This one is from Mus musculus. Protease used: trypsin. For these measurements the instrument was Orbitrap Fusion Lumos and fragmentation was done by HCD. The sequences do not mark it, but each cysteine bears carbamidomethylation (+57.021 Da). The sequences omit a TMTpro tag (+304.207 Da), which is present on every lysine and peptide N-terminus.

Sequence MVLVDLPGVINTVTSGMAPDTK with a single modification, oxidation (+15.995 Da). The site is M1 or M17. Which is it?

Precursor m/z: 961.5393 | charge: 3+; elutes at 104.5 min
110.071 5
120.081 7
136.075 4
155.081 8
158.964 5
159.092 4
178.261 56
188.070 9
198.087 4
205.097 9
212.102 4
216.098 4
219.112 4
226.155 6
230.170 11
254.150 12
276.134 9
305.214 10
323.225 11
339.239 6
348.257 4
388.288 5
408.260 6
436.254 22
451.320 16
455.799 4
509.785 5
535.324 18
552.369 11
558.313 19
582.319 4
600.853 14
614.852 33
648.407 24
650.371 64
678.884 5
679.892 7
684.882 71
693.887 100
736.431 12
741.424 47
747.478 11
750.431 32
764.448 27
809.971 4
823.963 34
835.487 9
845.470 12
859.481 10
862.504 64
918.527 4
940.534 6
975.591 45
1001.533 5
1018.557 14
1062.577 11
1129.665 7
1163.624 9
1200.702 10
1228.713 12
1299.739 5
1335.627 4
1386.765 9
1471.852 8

site: M17 | peptide: MVLVDLPGVINTVTSGM[Oxidation]APDTK. Take b3 at 648.407, b5 at 862.504 and b6 at 975.591: this evidence fits M17 and not M1.

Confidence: 0.99
Interpreted peaks:
int PGV 254.15
whole tag 305.21
a1 408.26
b1 436.25
y1 451.32
b2 535.32
y2 552.37
b3 648.41
y3-NH3 650.37
b4 747.48
y4 764.45
y5 835.49
b5 862.50
y6-CH4SO 918.53
b6 975.59
y8-CH4SO 1062.58
b8 1129.67
y9-CH4SO 1163.62